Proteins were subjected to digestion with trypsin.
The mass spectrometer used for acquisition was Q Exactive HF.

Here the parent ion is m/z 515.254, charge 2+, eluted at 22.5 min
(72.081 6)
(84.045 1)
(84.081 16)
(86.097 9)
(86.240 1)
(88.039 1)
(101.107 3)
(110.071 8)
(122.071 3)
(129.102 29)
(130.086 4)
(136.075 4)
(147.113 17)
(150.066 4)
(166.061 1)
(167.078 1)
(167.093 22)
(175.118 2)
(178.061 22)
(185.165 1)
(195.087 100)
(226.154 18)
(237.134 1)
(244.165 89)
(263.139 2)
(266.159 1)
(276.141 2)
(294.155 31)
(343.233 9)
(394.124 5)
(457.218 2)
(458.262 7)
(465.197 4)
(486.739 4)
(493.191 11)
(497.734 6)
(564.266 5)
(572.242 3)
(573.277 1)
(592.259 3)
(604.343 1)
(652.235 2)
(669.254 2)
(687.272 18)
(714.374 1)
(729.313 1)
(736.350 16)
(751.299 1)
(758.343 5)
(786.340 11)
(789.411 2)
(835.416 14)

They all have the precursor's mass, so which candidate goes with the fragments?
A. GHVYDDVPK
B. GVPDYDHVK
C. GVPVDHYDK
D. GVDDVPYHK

A, that is, GHVYDDVPK. Ion types: b and y; matched: 13 for A, 2 for B, 2 for C and 2 for D.

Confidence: very strong
Annotation: 147.113 y1+, 244.165 y2+, 343.233 y3+, 458.262 y4+, 736.350 y6+, 835.416 y7+, 486.739 y8++, 195.087 b2+, 294.155 b3+, 457.218 b4+, 572.242 b5+, 687.272 b6+, 786.340 b7+, 129.102 y1-H2O+, 130.086 y1-NH3+, 226.154 y2-H2O+, 167.093 a2+, 266.159 a3+, 758.343 a7+, 237.134 int HV, 263.139 int VY, 394.124 int YDD, 493.191 int VYDD, 72.081 Imm-V, 84.081 Imm-K-NH3, 88.039 Imm-D, 101.107 Imm-K, 110.071 Imm-H, 136.075 Imm-Y